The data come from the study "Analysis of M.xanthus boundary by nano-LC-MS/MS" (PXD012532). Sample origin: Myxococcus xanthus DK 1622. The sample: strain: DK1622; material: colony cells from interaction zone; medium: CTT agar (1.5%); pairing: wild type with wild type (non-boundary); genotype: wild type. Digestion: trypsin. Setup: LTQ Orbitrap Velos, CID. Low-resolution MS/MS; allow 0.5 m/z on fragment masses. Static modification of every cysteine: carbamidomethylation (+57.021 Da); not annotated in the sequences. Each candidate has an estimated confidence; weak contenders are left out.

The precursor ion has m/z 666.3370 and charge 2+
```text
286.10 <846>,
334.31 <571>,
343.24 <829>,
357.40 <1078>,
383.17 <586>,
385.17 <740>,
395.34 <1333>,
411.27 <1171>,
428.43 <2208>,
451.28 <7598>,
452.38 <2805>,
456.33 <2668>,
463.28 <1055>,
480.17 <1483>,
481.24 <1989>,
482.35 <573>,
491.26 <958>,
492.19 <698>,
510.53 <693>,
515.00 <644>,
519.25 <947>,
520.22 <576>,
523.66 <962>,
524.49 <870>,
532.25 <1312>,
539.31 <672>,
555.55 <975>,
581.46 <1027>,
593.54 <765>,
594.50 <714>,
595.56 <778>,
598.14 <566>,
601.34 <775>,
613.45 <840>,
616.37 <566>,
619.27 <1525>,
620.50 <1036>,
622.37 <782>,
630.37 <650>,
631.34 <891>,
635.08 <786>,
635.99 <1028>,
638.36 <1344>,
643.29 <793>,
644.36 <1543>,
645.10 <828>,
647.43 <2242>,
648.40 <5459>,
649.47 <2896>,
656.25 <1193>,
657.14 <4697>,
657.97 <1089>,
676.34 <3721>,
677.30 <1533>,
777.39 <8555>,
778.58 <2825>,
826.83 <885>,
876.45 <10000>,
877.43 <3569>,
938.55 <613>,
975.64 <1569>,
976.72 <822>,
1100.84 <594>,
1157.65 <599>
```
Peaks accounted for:
395.34	y3 +YGR
532.25	y4 +H
619.27	y5 +S
676.34	y6 +G
777.39	y7 +T
876.45	y8 +V
975.64	y9 +V
581.46	y11²⁺ +DA
286.10	b3 +LGD
456.33	b5 +AV
656.25	b7 +VT
1157.65	b12
601.34	y5-H2O
638.36	b7-H2O
657.14	precursor-H2O²⁺
677.30	y6+i
778.58	y7+i
877.43	y8+i
976.72	y9+i
Putative peptide: LGDAVVTGSHYGR (99%)
Elemental formula: C57H90N18O19; Error: -2.6 ppm; Explained intensity: 47%; Bond coverage: 10 of 12; Protein match: Translation initiation factor IF-2 (infB, Q1DAM6); Protein's organism: Myxococcus xanthus; Neutral mass: 1330.659 Da; Order not fixed by the main ion series: L1-G2, Y11-G12